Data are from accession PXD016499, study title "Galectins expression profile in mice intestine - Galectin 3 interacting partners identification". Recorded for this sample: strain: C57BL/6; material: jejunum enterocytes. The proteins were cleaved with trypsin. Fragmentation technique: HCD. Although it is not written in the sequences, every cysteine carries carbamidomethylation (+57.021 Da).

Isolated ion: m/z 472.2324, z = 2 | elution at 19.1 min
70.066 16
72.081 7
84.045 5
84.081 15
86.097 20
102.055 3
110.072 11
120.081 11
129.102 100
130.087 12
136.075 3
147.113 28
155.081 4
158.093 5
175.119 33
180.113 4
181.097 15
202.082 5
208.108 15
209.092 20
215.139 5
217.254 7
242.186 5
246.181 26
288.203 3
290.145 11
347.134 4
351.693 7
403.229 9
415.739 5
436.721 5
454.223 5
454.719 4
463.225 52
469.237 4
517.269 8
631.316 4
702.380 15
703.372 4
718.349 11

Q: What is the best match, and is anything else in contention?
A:
* QPSNNLDR - confident

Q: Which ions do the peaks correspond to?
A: prec-18^2 at 463.225; y1 at 175.119; immonium L/I at 86.097; b2-17 at 209.092; immonium P at 70.066; b2-18 at 208.108; y2 at 290.145; y6 at 718.349; y3 at 403.229; y4 at 517.269; immonium Q-17 at 84.045; y1-17 at 158.093; y5 at 631.316

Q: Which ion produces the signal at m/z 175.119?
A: m/z 175.119 = y1; the last residue (R), charge 1+.

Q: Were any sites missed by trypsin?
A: Zero missed sites.

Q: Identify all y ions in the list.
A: y1, y2, y3, y4, y5 and y6.

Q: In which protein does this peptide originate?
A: Protein kinase C alpha type (Prkca, P20444), residues 326 to 333.